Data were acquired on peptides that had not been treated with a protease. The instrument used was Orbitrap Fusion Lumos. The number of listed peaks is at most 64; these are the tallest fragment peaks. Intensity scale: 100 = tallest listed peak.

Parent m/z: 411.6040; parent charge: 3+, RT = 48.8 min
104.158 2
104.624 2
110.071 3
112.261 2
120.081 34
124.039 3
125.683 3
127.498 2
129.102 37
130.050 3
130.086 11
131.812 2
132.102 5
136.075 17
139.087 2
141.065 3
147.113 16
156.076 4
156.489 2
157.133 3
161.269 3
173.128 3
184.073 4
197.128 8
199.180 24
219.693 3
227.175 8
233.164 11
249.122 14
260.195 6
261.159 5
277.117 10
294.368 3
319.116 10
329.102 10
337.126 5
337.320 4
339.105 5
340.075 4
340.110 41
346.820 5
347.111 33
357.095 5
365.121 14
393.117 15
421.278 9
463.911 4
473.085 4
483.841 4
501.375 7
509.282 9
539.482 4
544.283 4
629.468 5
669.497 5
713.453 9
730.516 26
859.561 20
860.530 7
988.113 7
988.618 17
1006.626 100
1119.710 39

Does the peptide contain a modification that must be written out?
No modification to report.

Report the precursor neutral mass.
1231.790 Da, which is the difference m/z − 1.00728 multiplied by 3.

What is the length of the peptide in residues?
10 residues in total.

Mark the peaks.
120.081 is F immonium | 129.102 is y1-H2O | 130.086 is y1-NH3 | 147.113 is y1 | 199.180 is a2 | 227.175 is b2 | 233.164 is internal LF-CO | 249.122 is internal FE-CO | 260.195 is y2 | 261.159 is internal LF | 277.117 is internal FE | 421.278 is y7-H2O++ | 501.375 is y4 | 629.468 is y5 | 730.516 is y6 | 859.561 is y7 | 860.530 is b7 | 988.618 is y8-H2O | 1006.626 is y8 | 1119.710 is y9

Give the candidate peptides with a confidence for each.
1. LLFETKKLLK (prob. 0.99)

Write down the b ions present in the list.
b2 and b7.

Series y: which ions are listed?
y1, y2, y4, y5, y6, y7, y8 and y9.

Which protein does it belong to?
Dephospho-CoA kinase domain-containing protein (DCAKD, Q8WVC6), residues 116 to 125.

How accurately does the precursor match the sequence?
The mass error is -0.2 ppm, as the calculated m/z is 411.6041.